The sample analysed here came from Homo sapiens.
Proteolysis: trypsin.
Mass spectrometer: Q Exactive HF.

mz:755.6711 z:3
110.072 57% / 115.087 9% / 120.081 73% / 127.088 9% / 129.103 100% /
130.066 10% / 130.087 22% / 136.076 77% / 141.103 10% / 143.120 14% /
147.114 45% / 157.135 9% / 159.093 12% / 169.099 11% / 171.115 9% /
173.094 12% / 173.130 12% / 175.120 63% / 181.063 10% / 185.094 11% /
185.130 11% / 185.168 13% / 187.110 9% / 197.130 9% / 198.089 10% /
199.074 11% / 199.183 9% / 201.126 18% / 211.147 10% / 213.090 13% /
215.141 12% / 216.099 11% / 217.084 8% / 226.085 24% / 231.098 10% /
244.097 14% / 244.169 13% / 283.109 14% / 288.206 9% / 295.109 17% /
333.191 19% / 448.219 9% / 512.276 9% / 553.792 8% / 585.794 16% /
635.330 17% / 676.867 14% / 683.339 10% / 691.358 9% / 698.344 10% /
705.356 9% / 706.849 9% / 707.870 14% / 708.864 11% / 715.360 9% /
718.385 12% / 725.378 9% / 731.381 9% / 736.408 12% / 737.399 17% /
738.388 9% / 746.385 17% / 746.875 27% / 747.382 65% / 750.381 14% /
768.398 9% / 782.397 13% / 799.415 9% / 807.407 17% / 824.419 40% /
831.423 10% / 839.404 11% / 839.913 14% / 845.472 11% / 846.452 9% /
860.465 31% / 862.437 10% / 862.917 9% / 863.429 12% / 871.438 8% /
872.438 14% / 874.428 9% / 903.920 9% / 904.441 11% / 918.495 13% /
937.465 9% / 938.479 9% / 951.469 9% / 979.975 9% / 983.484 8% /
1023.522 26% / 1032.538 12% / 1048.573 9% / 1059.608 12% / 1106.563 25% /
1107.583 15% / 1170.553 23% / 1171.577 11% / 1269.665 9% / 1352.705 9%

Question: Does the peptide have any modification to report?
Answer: Yep: oxidation on M8 and oxidation on M11.

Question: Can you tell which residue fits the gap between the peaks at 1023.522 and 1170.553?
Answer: Gap of 147.031 observed, consistent with residue mass 147.035 for methionine (M) with oxidation.

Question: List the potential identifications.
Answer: ENGGTENM(+15.99)FVM(+15.99)YLGNKDASR (confidence 0.99)

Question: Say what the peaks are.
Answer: 120.081 immonium F | 136.076 immonium Y | 175.120 y1 | 216.099 a2 | 226.085 b2-18 | 244.097 b2 | 283.109 b3-18 | 333.191 y3 | 448.219 y4 | 512.276 y9^2 | 553.792 y10-64^2 | 585.794 y10^2 | 635.330 y11^2 | 708.864 y12^2 | 747.382 y7 | 839.404 y14^2 | 839.913 y14^2 M+1 | 860.465 y8 | 903.920 y15^2 | 1023.522 y9 | 1106.563 y10-64 | 1170.553 y10 | 1352.705 y12-64

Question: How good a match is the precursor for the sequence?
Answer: Theoretical m/z = 755.6685, thus error = +3.4 ppm.

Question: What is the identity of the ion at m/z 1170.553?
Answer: At m/z 1170.553 the ion is y10, which denotes the last 10 residues (MYLGNKDASR), charge 1+.

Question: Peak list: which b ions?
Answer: b2.